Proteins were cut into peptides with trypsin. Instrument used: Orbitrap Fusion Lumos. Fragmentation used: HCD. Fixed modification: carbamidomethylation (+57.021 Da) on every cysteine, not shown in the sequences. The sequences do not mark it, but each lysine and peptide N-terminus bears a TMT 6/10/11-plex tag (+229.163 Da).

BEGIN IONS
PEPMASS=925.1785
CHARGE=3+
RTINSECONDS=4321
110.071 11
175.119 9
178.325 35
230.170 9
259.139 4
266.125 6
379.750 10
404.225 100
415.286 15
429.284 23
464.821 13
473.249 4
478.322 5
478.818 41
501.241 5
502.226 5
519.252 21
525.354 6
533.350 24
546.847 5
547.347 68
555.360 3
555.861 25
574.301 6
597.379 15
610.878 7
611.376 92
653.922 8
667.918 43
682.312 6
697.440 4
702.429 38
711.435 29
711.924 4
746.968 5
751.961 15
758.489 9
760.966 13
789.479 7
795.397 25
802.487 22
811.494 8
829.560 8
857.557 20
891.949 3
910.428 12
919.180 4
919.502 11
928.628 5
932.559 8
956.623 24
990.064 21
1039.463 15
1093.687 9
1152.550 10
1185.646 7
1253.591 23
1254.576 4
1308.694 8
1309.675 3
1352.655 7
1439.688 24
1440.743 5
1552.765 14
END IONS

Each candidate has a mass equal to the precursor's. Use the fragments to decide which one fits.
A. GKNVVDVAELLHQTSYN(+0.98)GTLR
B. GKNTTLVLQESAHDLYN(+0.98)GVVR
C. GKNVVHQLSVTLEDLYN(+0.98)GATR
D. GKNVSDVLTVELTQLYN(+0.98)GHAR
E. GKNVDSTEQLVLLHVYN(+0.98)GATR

The answer is GKNVVHQLSVTLEDLYN(+0.98)GATR, option C. Per candidate, the matched b and y ions number 7 for A, 3 for B, 28 for C, 5 for D and 9 for E.

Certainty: 0.99
Peaks accounted for: y1 (175.119) | y4 (404.225) | y5 (519.252) | y6 (682.312) | y7 (795.397) | y8 (910.428) | y9 (1039.463) | y10 (1152.550) | y11 (1253.591) | y12 (1352.655) | y13 (1439.688) | y14 (1552.765) | b3 (758.489) | b3(2+) (379.750) | b4 (857.557) | b4(2+) (429.284) | b5 (956.623) | b5(2+) (478.818) | b6 (1093.687) | b6(2+) (547.347) | b7(2+) (611.376) | b8(2+) (667.918) | b9(2+) (711.435) | b10(2+) (760.966) | b11(2+) (811.494) | b13(2+) (932.559) | b14(2+) (990.064) | b17(2+) (1185.646) | y2-17 (259.139) | y5-18 (501.241) | y5-17 (502.226) | b9-18(2+) (702.429) | b10-18(2+) (751.961) | b11-18(2+) (802.487) | a4 (829.560) | a5 (928.628) | prec-18(3+) (919.180) | prec-17(3+) (919.502) | int HQ (266.125) | imm. H (110.071) | cleaved tag (230.170)